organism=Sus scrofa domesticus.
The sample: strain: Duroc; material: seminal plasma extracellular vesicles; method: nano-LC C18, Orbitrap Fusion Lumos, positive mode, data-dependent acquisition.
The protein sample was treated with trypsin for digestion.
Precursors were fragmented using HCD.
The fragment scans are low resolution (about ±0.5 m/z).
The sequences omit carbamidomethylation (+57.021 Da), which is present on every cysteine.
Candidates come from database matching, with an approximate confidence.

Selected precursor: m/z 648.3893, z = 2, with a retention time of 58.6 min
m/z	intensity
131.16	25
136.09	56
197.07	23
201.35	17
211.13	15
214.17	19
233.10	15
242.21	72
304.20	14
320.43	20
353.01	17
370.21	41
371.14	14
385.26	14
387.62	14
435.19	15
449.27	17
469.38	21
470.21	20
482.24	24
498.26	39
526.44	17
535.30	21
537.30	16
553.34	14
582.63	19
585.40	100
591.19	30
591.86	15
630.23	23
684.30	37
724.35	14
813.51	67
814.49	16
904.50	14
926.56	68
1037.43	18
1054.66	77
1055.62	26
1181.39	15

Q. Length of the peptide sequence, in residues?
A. Peptide length = 11 residues.

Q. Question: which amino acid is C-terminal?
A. Residue: arginine (R).

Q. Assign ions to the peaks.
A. y5 = 585.40 | y6 = 684.30 | y7 = 813.51 | y8 = 926.56 | y9 = 1054.66 | y10^2+ = 591.86 | b2 = 242.21 | b3 = 370.21 | b8-NH3 = 904.50 | a2 = 214.17 | b3 isotope = 371.14 | y7 isotope = 814.49 | y9 isotope = 1055.62

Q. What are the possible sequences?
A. LQQLEVPLISR
Reliability: 99%
Alternatives: none

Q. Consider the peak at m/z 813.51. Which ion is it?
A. m/z 813.51, ion y7, the last 7 residues (EVPLISR), charge 1+.

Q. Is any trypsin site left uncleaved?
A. None.